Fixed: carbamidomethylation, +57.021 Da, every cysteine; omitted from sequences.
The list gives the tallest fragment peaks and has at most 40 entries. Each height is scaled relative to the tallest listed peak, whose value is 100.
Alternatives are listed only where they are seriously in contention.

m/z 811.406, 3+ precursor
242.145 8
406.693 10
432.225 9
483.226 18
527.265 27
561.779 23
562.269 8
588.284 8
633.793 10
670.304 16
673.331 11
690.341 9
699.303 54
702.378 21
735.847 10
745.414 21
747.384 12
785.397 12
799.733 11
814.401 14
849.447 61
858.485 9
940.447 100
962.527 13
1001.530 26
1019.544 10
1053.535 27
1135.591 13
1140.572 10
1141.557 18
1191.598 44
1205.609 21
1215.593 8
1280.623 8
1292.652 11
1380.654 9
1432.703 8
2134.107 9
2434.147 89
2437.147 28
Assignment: QLRYYRESADPLSAWLQDAK with a sodium ion in place of a proton (+21.982 Da); the site is not settled
Reliability: low, 40%
Labelled peaks:
* 242.15 = b2
* 432.23 = b6-NH3^2
* 483.23 = y4
* 527.27 = y9^2
* 690.34 = b11^2
* 940.45 = y8
* 1053.54 = y9

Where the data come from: Taxonomy: Mus musculus. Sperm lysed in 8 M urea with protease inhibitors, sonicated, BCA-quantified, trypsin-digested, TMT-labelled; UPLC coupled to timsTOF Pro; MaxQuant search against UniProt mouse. Experimental condition: material: sperm from caudal epididymis; time: 8 weeks old; multiplexed genotypes: Tmem232 knockout and wild type. Protease: trypsin. Instrument: timsTOF Pro. Charge deconvolution was applied to those fragments whose charge was readable.